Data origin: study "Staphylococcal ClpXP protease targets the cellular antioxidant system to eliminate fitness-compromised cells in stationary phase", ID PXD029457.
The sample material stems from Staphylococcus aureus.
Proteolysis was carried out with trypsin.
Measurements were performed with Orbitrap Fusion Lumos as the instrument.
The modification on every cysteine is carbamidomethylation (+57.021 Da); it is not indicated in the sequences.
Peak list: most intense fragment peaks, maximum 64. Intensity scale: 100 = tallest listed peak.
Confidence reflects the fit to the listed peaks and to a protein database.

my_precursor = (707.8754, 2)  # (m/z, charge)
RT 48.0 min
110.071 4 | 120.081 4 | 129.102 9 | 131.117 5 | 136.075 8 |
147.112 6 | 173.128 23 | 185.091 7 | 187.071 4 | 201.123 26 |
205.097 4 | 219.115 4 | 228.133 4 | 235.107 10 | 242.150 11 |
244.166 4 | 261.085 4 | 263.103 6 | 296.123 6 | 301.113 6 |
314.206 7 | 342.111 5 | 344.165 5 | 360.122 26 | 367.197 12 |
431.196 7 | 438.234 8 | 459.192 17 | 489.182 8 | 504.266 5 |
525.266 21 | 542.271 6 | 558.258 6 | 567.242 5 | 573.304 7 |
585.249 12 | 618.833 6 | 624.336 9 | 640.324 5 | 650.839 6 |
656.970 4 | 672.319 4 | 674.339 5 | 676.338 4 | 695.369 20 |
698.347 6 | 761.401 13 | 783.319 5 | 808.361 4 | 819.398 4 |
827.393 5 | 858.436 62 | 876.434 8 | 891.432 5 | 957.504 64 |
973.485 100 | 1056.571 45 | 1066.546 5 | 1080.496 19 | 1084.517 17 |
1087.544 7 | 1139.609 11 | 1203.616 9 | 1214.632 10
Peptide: TVLQPDGSIDIEK [confident, 99%]
Mods: none | Elemental formula: C61H103N15O23 | Calculated monoisotopic mass: 1413.7351 Da | Cleavages seen: 8 of 12 | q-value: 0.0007 | From protein: Probable malate:quinone oxidoreductase 2 (mqo2, P65424) | Location: 67-79 | Protein's organism: Staphylococcus aureus | Peptide ends: one end was not made by the enzyme | Residues the ladder does not order: T1-V2, G7-I9, D10-I11
Labelled peaks: 147.112 (y1), 504.266 (y4), 761.401 (y7), 876.434 (y8), 973.485 (y9), 1214.632 (y11), 201.123 (b2), 314.206 (b3), 1139.609 (b11), 129.102 (y1-H2O), 858.436 (y8-H2O), 1084.517 (y10-NH3), 542.271 (y10-H2O++), 173.128 (a2), 585.249 (internal-PDGSID)